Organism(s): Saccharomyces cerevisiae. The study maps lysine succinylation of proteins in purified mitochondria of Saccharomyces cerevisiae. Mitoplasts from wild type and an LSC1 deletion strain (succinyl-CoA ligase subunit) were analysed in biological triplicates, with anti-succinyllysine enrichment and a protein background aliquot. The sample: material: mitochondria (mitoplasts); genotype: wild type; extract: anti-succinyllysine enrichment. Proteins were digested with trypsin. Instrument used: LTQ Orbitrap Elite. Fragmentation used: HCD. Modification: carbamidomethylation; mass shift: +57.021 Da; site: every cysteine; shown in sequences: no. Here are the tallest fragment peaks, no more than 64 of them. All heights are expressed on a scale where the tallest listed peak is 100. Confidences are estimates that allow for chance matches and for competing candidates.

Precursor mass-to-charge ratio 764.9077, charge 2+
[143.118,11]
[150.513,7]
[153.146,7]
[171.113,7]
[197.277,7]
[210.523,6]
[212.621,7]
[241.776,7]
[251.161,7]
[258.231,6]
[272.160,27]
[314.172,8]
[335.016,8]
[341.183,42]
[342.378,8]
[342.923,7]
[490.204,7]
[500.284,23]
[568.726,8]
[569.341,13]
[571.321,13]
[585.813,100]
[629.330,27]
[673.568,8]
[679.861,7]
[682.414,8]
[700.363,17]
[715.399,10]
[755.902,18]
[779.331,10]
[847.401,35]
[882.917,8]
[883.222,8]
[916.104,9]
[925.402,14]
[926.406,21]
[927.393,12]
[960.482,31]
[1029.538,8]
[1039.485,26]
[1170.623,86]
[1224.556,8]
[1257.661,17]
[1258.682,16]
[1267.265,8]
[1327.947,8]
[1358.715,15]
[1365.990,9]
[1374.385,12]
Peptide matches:
- GITSPILM(+15.99)EAPK(+100.02)R (99%)
PTMs: oxidation on M8 and succinylation on K12; Chemical formula: C66H113N17O22S; Calculated monoisotopic mass: 1527.7967 Da; Explained intensity: 60%; Bond coverage: 8 of 12; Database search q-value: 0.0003; Protein match: Mitochondrial 2-oxodicarboxylate carrier 1 (ODC1, Q03028); Location: 83-95; Species: Saccharomyces cerevisiae; Observed mass: 1527.801 Da
Labelled peaks:
500.284: y3
571.321: y4
700.363: y5
847.401: y6
960.482: y7
1170.623: y9
585.813: y9++
1257.661: y10
629.330: y10++
679.861: y11++
171.113: b2
272.160: b3
682.414: b7
1029.538: b10
341.183: b4-H2O
143.118: a2
755.902: prec-H2O++